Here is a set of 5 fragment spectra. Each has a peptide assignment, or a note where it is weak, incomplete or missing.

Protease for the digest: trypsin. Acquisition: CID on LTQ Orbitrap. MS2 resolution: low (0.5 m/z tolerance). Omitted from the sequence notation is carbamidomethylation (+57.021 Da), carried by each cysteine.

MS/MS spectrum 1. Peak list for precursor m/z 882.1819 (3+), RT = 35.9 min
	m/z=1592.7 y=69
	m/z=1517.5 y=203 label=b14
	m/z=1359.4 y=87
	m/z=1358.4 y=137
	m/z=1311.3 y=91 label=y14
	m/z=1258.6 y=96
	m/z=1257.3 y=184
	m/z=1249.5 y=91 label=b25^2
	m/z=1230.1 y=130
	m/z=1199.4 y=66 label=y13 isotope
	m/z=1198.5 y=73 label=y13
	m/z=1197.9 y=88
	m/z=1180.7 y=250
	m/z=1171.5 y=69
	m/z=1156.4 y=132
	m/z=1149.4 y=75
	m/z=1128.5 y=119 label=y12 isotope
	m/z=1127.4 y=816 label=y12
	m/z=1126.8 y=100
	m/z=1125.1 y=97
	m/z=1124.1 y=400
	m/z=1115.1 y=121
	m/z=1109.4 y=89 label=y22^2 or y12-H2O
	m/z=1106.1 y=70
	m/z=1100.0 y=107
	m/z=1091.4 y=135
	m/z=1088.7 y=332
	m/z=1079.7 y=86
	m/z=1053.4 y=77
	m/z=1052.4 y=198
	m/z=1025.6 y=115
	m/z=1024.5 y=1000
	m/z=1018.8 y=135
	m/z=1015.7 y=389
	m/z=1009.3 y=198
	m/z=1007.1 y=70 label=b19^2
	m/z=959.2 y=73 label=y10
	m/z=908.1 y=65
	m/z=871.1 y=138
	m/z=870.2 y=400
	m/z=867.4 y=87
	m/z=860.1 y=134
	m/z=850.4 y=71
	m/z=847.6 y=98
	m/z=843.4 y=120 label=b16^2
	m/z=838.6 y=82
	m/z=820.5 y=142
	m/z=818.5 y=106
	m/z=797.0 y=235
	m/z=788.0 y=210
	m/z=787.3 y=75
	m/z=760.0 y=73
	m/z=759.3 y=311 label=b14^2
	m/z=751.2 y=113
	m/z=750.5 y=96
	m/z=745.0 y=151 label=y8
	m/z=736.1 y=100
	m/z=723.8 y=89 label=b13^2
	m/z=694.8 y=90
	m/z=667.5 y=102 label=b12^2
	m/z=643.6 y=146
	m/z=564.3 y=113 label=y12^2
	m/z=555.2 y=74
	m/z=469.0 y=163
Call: TILVIAEHDNKVLAPATLNTVAAAAK 90%
Mods: none
Calculated mass: 2643.4960 Da
Bonds covered: 7 of 25
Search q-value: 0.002
Observed mass: 2643.524 Da
Order not shown by the fragments: T1-V12, P15-A16, T17-L18, T20-A25

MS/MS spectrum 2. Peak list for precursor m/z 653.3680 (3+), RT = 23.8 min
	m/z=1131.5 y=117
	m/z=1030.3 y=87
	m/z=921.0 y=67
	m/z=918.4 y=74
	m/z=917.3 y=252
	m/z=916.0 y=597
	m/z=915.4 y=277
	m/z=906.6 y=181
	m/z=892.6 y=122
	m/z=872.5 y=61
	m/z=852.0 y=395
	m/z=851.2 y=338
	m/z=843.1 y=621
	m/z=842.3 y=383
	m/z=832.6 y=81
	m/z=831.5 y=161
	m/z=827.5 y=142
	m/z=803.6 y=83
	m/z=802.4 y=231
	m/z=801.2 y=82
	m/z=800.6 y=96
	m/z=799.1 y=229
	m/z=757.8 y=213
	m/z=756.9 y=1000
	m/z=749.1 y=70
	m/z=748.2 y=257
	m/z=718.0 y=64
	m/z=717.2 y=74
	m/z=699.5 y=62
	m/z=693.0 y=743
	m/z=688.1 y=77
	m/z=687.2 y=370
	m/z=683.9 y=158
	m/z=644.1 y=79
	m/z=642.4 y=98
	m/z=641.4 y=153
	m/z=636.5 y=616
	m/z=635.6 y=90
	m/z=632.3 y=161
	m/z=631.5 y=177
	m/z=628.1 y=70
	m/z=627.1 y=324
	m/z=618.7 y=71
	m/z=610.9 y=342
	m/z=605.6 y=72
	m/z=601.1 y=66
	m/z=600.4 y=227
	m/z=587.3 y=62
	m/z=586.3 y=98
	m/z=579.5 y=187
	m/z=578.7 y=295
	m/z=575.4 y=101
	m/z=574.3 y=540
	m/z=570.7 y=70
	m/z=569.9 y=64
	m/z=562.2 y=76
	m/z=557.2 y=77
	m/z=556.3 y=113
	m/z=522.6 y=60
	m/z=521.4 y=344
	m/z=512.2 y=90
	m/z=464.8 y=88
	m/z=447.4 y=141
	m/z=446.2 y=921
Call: unknown
Observed mass: 1957.082 Da

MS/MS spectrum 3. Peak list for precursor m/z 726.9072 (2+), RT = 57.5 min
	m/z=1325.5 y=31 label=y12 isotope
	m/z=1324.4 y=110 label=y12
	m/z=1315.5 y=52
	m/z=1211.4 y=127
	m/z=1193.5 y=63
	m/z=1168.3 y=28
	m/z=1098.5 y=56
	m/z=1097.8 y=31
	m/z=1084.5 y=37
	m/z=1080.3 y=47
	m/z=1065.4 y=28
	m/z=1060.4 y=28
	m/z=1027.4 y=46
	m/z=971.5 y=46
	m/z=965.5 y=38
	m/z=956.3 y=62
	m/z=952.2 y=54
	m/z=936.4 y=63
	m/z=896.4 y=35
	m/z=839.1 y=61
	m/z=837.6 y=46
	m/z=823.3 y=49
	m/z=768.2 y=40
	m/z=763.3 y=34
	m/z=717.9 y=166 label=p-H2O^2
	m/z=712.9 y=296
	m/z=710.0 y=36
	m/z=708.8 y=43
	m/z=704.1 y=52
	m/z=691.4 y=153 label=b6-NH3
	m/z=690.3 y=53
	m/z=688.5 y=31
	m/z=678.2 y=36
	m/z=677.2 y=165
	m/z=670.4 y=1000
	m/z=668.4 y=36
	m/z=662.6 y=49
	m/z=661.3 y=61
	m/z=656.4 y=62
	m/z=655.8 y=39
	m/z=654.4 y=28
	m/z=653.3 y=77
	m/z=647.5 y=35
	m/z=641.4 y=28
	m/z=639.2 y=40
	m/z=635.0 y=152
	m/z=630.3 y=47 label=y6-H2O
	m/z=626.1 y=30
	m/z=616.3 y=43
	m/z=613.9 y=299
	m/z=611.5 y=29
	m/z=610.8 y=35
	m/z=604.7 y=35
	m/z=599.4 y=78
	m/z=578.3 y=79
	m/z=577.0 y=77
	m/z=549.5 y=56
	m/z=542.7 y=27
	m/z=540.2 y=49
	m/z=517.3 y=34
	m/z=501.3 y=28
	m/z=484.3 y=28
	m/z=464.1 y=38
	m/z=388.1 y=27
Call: QRVAPRPASVESR 45%
Observed mass: 1451.800 Da

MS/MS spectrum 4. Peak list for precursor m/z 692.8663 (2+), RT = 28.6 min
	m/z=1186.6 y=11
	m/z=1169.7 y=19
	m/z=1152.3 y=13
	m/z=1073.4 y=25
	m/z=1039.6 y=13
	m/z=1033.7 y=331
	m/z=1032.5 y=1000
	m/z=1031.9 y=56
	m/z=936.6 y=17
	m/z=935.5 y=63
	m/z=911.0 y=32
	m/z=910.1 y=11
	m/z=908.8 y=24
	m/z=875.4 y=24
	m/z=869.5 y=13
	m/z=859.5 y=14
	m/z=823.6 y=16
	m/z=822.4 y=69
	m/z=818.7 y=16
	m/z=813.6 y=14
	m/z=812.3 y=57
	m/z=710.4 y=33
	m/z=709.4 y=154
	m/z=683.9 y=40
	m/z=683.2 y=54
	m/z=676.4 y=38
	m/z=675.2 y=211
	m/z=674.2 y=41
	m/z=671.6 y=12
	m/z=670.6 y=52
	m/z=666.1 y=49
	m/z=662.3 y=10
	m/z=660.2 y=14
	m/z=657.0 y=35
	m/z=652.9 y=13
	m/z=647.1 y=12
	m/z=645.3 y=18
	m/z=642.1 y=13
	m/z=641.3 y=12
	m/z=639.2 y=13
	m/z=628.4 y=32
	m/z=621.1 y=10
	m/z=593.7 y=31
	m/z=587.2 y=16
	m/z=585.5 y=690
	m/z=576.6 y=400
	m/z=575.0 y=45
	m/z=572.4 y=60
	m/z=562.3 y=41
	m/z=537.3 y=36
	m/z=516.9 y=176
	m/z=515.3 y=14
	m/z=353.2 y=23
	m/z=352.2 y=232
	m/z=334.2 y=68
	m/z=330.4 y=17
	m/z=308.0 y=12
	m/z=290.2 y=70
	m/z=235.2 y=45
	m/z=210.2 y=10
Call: none found
Observed mass: 1383.718 Da

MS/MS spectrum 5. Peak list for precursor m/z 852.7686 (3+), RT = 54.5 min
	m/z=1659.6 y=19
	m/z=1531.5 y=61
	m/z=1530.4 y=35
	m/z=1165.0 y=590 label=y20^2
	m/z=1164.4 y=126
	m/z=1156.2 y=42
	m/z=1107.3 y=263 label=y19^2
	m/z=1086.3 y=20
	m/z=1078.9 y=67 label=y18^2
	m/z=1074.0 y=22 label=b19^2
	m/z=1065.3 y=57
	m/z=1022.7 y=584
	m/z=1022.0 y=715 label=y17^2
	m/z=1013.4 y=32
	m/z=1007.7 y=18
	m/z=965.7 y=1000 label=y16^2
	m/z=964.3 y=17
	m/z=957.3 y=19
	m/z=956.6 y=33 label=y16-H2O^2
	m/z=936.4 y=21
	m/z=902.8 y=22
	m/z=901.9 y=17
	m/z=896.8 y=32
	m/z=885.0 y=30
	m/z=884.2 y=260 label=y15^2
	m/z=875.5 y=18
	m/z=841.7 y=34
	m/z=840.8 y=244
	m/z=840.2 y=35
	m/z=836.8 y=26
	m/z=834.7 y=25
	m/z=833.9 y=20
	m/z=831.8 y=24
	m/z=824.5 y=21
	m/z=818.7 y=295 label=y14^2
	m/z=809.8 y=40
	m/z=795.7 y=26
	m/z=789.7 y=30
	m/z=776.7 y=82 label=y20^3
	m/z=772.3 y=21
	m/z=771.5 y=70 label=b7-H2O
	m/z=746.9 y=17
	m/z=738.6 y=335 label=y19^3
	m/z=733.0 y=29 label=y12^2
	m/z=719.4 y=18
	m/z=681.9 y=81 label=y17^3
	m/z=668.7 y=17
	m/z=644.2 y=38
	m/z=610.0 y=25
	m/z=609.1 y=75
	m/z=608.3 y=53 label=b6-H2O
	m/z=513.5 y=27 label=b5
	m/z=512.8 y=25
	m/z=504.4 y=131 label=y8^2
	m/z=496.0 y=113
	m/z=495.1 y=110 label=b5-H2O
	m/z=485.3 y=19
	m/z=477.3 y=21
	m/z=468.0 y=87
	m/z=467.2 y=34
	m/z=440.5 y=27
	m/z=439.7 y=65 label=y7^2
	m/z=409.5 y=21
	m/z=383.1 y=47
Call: QVDGIIYMGNKITDELRAEFSR selected as M+1 90%
Mods: none
Calculated mass: 2554.2850 Da
Bonds covered: 11 of 21
Observed mass: 2555.284 Da (M+1 peak)
Order not shown by the fragments: Q1-V2, G9-N10, K11-D14, L16-E19, F20-R22